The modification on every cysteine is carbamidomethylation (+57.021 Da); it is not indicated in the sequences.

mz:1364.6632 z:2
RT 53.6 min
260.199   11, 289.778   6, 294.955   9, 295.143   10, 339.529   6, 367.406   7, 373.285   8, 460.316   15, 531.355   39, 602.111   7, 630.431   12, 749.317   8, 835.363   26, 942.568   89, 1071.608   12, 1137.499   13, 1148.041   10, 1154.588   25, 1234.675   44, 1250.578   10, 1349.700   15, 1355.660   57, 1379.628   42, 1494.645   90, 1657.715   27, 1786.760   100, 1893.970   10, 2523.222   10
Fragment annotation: 260.199 -> y2; 373.285 -> y3; 460.316 -> y4; 531.355 -> y5; 630.431 -> y6; 942.568 -> y9; 1071.608 -> y10; 1234.675 -> y11; 1349.700 -> y12; 1893.970 -> y17; 1154.588 -> y20²⁺; 835.363 -> b7; 1137.499 -> b10; 1250.578 -> b11; 1379.628 -> b12; 1494.645 -> b13; 1657.715 -> b14; 1786.760 -> b15; 1355.660 -> prec-H2O²⁺
Top hit: AAYDREESTNLEDYEPNTVASLLK
Chance of being right: 99%
Elemental formula: C117H182N30O45 | Precursor error: +8.9 ppm | Share of listed intensity explained: 90% | Cleavages seen: 13 of 23

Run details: This one is from Homo sapiens. Protease for the digest: trypsin. Fragmentation was carried out by HCD.